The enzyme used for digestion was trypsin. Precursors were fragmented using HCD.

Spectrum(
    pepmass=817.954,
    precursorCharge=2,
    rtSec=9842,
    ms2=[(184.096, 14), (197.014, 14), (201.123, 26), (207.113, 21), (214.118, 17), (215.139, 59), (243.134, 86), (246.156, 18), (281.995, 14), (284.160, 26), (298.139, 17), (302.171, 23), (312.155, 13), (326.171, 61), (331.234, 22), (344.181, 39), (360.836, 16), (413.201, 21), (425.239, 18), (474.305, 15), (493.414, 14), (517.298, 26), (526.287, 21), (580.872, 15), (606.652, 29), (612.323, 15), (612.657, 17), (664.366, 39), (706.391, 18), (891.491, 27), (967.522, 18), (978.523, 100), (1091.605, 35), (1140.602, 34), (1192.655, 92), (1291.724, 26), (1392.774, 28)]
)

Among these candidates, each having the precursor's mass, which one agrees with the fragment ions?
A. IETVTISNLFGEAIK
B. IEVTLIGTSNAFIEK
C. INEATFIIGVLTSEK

Option: A; peptide: IETVTISNLFGEAIK.

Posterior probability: 0.99
Peak labels: 331.234 [y3], 517.298 [y5], 664.366 [y6], 891.491 [y8], 978.523 [y9], 1091.605 [y10], 1192.655 [y11], 1291.724 [y12], 1392.774 [y13], 243.134 [b2], 344.181 [b3], 326.171 [b3-H2O], 425.239 [b4-H2O], 526.287 [b5-H2O], 215.139 [a2], 201.123 [internal TV], 284.160 [internal TVT-H2O], 302.171 [internal TVT]